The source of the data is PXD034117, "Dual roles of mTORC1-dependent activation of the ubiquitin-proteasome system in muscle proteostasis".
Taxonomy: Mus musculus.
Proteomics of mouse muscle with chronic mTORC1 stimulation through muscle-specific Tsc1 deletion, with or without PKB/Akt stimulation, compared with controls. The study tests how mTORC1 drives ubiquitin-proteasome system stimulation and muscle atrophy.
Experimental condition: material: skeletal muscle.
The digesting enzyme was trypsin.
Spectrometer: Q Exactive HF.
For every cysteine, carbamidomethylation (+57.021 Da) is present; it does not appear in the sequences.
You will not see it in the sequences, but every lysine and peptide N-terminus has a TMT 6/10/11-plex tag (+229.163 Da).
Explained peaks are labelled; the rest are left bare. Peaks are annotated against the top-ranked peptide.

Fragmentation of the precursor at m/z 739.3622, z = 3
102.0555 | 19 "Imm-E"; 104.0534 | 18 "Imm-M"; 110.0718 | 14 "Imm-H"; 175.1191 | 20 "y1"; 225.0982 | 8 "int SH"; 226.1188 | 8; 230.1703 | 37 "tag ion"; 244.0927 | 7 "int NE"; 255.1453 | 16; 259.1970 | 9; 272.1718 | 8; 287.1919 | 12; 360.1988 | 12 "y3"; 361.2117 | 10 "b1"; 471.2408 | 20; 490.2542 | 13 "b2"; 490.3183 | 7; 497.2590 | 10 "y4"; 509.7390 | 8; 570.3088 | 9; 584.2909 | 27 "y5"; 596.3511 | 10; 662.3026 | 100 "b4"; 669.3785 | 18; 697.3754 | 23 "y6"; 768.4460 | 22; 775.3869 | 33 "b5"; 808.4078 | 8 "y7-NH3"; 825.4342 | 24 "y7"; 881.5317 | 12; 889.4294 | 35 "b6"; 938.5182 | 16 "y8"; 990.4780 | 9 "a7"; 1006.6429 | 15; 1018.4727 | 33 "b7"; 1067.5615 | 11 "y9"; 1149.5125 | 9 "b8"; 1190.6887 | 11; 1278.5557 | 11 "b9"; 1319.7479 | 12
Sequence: MEGDLNEMEIQLSHANR
ID confidence: 0.99
Other candidates: none
PTMs: only the fixed ones
Matched intensity: 72%
Bonds covered: 14 of 16
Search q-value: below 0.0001